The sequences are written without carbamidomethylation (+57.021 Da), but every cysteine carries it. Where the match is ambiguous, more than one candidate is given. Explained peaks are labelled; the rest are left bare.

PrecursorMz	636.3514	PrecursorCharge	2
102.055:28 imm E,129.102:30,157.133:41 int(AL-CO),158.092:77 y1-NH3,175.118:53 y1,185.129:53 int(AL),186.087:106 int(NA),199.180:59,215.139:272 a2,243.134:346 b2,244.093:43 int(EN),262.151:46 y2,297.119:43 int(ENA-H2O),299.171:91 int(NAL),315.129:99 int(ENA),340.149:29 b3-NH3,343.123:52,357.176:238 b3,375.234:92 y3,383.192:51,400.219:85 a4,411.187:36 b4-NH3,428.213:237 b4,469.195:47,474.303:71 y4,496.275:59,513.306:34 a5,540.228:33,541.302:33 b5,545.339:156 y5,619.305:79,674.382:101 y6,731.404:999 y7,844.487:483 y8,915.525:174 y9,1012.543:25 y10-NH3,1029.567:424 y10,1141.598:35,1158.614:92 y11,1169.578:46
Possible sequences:
  IENALGEAVLSR | very strong, 99%
Monoisotopic mass: 1270.6881 Da
Intensity explained: 90%
Backbone bonds with an ion: 11 of 11
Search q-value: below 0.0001
Observed mass: 1270.688 Da
Stretches of unproven order: none

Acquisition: The peptides come from proteins digested with trypsin. Instrument used: Orbitrap Exploris 480. Fragmentation used: HCD.